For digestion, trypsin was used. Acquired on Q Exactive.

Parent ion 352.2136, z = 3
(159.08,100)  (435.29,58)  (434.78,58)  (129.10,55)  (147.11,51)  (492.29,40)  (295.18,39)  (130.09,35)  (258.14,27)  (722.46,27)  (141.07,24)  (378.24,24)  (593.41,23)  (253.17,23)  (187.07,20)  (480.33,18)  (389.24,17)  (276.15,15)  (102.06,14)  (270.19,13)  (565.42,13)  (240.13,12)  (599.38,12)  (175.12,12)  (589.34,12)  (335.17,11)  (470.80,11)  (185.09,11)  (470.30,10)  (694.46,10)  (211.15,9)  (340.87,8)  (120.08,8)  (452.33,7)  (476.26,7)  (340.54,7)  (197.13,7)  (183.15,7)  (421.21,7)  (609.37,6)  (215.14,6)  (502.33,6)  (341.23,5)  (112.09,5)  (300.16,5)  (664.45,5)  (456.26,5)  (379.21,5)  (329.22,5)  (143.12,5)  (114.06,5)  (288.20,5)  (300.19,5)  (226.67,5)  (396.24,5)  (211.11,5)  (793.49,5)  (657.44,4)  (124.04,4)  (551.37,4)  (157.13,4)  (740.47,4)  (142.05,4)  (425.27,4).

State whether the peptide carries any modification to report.
No modification to report.

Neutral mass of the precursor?
Taking the proton mass 1.00728 off the m/z and then multiplying by 3 gives 1053.619 Da.

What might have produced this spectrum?
DALRPLLEK - secure, 99%

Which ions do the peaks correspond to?
m/z 102.06: Imm-E
m/z 112.09: Imm-R-NH3
m/z 129.10: y1-H2O+
m/z 130.09: y1-NH3+
m/z 147.11: y1+
m/z 159.08: a2+
m/z 187.07: b2+
m/z 258.14: y2-H2O+
m/z 276.15: y2+
m/z 300.19: y5++
m/z 378.24: y6++
m/z 389.24: y3+
m/z 434.78: y7++
m/z 435.29: y7++ M+1
m/z 456.26: b4+
m/z 470.30: y8++
m/z 470.80: y8++ M+1
m/z 480.33: LRPL internal
m/z 502.33: y4+
m/z 599.38: y5+